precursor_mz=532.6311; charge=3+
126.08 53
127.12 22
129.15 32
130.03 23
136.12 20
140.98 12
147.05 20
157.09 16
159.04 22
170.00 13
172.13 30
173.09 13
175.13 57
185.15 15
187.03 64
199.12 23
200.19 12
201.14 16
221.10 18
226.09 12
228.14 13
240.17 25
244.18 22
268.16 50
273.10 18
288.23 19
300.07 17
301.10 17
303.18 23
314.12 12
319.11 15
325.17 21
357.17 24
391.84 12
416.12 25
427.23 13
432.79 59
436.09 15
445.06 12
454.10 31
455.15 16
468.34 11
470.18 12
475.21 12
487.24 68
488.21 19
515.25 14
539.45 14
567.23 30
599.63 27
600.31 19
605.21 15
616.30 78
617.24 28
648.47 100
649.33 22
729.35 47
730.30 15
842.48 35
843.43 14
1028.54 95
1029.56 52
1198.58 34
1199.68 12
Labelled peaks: 175.13 = y1 +R | 303.18 = y2 +K | 416.12 = y3 +I | 487.24 = y4 +A | 244.18 = y4++ | 616.30 = y5 +E | 729.35 = y6 +L | 842.48 = y7 +L | 1028.54 = y9 +GE | 515.25 = y9++ | 1198.58 = y10 +K(+42.01) | 600.31 = y10++ | 648.47 = y11++ +P | 432.79 = y11+++ | 172.13 = b3 +GGG | 301.10 = b4 +E | 273.10 = a4 | 488.21 = y4 isotope | 617.24 = y5 isotope | 730.30 = y6 isotope | 843.43 = y7 isotope | 1029.56 = y9 isotope | 1199.68 = y10 isotope
Plausible peptides:
  GGGEPK(+42.01)GELLEAIKR (0.99)
Modified residues: acetylation on K6 | Formula: C69H118N20O23 | Monoisotopic mass: 1594.8679 Da | Protein: Superoxide dismutase [Mn], mitochondrial (Sod2, P09671)

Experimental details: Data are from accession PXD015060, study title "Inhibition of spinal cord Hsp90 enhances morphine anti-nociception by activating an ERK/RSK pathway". Biological source: Mus musculus. Sample details: material: spinal cord lysate; extract: SDS-PAGE gel slice, in-gel trypsin digest. Measurements were performed with Orbitrap Fusion Lumos as the instrument. MS2 resolution: low (0.5 m/z tolerance).